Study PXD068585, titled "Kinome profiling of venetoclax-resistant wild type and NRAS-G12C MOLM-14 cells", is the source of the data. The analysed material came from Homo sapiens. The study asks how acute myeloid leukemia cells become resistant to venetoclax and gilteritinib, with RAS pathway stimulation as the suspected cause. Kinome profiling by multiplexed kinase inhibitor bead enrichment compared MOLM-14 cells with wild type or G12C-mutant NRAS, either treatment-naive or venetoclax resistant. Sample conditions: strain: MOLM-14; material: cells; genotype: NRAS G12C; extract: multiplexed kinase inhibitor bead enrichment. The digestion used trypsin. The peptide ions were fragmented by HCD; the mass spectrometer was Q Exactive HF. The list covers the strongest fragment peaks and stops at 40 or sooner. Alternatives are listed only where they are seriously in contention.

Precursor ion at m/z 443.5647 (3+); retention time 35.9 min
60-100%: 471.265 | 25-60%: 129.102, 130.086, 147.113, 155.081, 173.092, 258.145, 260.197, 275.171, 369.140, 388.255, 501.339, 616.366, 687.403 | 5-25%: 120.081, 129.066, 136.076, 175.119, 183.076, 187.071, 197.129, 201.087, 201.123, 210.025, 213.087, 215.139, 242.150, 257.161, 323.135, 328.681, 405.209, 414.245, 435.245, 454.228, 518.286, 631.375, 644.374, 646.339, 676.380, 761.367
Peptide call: RLGSGPDGAEEIK - confident
Mods: none
Monoisotopic mass: 1327.6732 Da
Protein match: Ribosomal protein S6 kinase alpha-1 (RPS6KA1, Q15418)
Location: 304-316
Species: Homo sapiens
Measured neutral mass: 1327.672 Da
Ions assigned:
- 471.265: b5
- 147.113: y1
- 129.102: y1-H2O
- 130.086: y1-NH3
- 258.145: LGS internal
- 260.197: y2
- 646.339: y6
- 761.367: y7
- 518.286: y4
- 414.245: b4